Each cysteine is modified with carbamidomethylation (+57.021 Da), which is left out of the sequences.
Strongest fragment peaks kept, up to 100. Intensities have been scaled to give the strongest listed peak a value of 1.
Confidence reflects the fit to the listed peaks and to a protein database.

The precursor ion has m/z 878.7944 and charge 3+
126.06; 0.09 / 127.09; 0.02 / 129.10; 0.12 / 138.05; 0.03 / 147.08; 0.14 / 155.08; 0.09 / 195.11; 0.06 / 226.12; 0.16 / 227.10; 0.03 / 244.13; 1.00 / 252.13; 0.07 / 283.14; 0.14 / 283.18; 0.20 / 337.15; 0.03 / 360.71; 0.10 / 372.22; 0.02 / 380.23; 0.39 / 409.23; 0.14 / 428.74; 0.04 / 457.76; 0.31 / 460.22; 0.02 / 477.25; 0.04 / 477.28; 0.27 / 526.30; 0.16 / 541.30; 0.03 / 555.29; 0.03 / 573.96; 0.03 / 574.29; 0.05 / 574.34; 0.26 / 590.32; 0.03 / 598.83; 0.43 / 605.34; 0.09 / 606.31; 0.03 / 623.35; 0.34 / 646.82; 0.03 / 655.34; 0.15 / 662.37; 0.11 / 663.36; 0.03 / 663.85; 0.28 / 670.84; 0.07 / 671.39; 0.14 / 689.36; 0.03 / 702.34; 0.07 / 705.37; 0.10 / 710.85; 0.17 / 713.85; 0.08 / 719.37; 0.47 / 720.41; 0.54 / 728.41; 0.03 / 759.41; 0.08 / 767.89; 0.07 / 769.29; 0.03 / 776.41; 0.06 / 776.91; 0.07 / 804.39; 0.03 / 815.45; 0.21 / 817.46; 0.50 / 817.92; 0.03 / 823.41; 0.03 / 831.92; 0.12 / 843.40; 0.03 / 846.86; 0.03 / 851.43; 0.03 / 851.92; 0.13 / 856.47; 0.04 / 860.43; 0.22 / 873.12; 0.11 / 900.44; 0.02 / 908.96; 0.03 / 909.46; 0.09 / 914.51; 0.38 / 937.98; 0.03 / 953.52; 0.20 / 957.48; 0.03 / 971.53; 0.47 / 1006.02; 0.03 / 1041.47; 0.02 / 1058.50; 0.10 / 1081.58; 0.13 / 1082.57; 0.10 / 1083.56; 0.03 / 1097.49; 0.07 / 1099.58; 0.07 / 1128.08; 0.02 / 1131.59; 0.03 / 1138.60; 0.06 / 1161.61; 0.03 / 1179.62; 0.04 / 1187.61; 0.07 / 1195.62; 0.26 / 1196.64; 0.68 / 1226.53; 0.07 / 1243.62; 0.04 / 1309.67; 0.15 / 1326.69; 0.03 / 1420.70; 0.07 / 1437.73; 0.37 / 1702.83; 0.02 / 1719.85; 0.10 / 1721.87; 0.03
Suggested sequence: PPGQPKNGGQPPPGQPKGPPPPPGQPK picked at isotope +1 (0.90)
Modifications: none; Chemical formula: C119H185N35O33; Calculated monoisotopic mass: 2632.3874 Da; Backbone bonds with an ion: 16 of 26; Observed mass: 2633.361 Da (M+1 peak); Stretches of unproven order: Q4-P5, N7-G8, G9-G14, P23-G24, P26-K27
Fragment ions: {"127.09": "internal-PG-CO", "129.10": "y1-H2O", "155.08": "internal-PG", "195.11": "b2", "226.12": "internal-QP", "252.13": "b3", "283.14": "internal-PGQ", "283.18": "internal-PKG", "360.71": "y7 2+", "372.22": "y3", "380.23": "internal-PKGP", "409.23": "y8 2+", "457.76": "y9 2+", "460.22": "b5-NH3", "477.25": "b5", "477.28": "internal-PKGPP", "526.30": "y5", "574.34": "internal-PKGPPP", "605.34": "b6", "623.35": "y6", "646.82": "b14-NH3 2+", "655.34": "b14 2+", "710.85": "b15-NH3 2+", "719.37": "b15 2+", "720.41": "y7", "767.89": "b16 2+", "776.41": "b8", "817.46": "y8", "914.51": "y9", "971.53": "y10", "1131.59": "b24 2+", "1195.62": "b25 2+", "1309.67": "b14", "1420.70": "b15-NH3", "1437.73": "b15"}

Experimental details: Sample origin: Homo sapiens. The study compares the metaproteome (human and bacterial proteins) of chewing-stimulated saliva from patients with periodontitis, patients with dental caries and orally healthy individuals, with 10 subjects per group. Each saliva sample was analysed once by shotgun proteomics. Sample details: material: stimulated saliva; extract: LysC and trypsin digest; method: nano-LC C18 reversed phase, Q Exactive HF, top12 DDA HCD. The technique used to fragment the peptides was HCD.